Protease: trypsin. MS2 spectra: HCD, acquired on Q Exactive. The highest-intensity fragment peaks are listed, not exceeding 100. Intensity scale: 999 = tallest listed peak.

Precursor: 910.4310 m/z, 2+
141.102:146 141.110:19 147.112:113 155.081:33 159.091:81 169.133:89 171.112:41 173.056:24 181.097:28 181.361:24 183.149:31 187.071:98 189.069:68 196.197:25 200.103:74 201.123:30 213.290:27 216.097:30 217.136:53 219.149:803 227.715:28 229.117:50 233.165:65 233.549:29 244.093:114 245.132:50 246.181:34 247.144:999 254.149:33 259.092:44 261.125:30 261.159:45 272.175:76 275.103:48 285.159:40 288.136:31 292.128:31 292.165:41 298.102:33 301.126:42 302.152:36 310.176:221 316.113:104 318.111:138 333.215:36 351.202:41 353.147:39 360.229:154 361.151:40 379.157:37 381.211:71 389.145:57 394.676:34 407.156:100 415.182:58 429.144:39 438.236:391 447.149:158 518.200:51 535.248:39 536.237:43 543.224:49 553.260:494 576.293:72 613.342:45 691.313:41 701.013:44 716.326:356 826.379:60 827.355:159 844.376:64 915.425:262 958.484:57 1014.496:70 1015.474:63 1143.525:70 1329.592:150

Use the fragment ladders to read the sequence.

Precursor at m/z 910.4310 and 2+, hence neutral mass 1818.847 Da.

y-ion ladder, read starting at the C-terminus, from H2O plus a proton (19.018):
y1 147.112: +128.094 = K
y2 310.176: +163.064 = Y
y3 381.211: +71.035 = A
y4 438.236: +57.025 = G
y5 553.260: +115.024 = a gap consistent with D
y6 716.326: +163.066 = Y
y7 844.376: +128.050 = Q
y8 915.425: +71.049 = A
y9 1014.496: +99.071 = V
y10 1143.525: +129.029 = E
y(n) 1329.592: +186.067 = a gap that could be W, or A + D, or E + G
Whole peptide (MH+) minus the last y ion: 490.26 = a gap that this step does not resolve

b ions in order from the N-terminus, measured from a proton (1.007):
b2 247.144: +246.137 = a gap that could be F + V
b3 360.229: +113.085 = L/I

From b 360.229, y 1329.592 and the neutral mass: 131.04 = M

That gives [gap 246.137]LM[gap 186.067]EVAQY[gap 115.024]GAYK; these steps do not settle the rest. L = Leu or Ile.

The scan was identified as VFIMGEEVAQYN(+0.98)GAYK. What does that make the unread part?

VF accounts for the 246.137 gap (calc. 246.137).
GE accounts for the 186.067 gap (calc. 186.064).
N(+0.98) accounts for the 115.024 gap (calc. 115.027).
Peptide mass: 1818.850 Da (calculated).

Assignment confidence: 99%
Explained peaks:
y1 147.11
int VA 171.11
int N(+0.98)G 173.06
int GE 187.07
int MG 189.07
int AQ 200.10
int EV-CO 201.12
int IM-CO 217.14
a2 219.15
int EV 229.12
int FI-CO 233.17
int N(+0.98)GA 244.09
int IM 245.13
b2 247.14
int EE 259.09
int FI 261.16
int QY 292.13
y2-H2O 292.17
int GEE-H2O 298.10
int IMG 302.15
y2 310.18
int GEE 316.11
int MGE 318.11
b3 360.23
y3 381.21
int QYN(+0.98) 407.16
int GEEV 415.18
y4 438.24
y5-NH3 536.24
y5 553.26
y6 716.33
y7-NH3 827.36
y7 844.38
y8 915.43
b9-H2O 958.48
y9 1014.50
y10 1143.53
y12 1329.59